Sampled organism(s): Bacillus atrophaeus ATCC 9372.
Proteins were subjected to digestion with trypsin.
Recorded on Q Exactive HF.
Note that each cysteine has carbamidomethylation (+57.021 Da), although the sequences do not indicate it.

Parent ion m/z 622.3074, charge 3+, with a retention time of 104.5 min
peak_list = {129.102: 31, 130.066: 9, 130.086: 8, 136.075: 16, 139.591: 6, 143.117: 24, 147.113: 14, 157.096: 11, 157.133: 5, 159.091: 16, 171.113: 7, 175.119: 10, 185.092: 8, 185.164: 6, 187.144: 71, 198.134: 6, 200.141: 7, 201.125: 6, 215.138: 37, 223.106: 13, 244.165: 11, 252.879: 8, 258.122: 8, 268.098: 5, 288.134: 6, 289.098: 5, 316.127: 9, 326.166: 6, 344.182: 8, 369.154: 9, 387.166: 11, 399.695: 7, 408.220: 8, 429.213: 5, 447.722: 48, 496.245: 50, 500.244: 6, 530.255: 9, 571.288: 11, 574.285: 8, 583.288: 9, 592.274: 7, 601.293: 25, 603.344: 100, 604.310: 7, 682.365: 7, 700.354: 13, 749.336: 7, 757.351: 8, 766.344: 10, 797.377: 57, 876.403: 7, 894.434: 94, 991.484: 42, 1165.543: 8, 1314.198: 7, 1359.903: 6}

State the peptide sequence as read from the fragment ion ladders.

The precursor appears at m/z 622.3074 with charge 3+; its neutral mass is 1863.900 Da.

y series read C-terminus first; origin at water plus a proton (19.018):
y1 147.113: +128.095 = K
y3 408.220: +261.107 = maybe F + N; order not shown
y4 571.288: +163.068 = Y
y6 797.377: +226.089 = maybe E + P; order not shown
y7 894.434: +97.057 = P
y8 991.484: +97.050 = P
y10 1165.543: +174.059 = a gap consistent with S + S
Subtracting the last y ion from MH+: 699.36 = a gap of unknown composition

b series, N-terminal end first, starting from the mass of a proton (1.007):
b2 215.138: +214.131 = maybe L/I + T; order not shown
b3 344.182: +129.044 = E
b4 530.255: +186.073 = W
b5 601.293: +71.038 = A
b6 700.354: +99.061 = V

These singly charged ions give only part of the sequence: [gap 214.131]EWAV[gap 174.059]PP[gap 226.089]Y[gap 261.107]K.

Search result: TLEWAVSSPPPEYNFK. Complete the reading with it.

TL weighs 214.132, for the gap of 214.131.
SS weighs 174.064, for the gap of 174.059.
PE weighs 226.095, for the gap of 226.089.
NF weighs 261.111, for the gap of 261.107.
Its calculated mass is 1863.904 Da, and the precursor gives 1863.900.

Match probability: 99%
Fragment matches: 147.113 (y1); 408.220 (y3); 571.288 (y4); 797.377 (y6); 894.434 (y7); 447.722 (y7^2); 991.484 (y8); 496.245 (y8^2); 1165.543 (y10); 583.288 (y10^2); 215.138 (b2); 344.182 (b3); 530.255 (b4); 601.293 (b5); 700.354 (b6); 129.102 (y1-18); 130.086 (y1-17); 574.285 (y10-18^2); 326.166 (b3-18); 682.365 (b6-18); 187.144 (a2); 143.117 (AV-28 internal); 157.096 (SP-28 internal); 171.113 (AV internal); 185.092 (SP internal); 258.122 (WA internal); 288.134 (EW-28 internal); 316.127 (EW internal); 369.154 (EWA-18 internal); 387.166 (EWA internal); 429.213 (LEW internal); 136.075 (Y immonium); 159.091 (W immonium)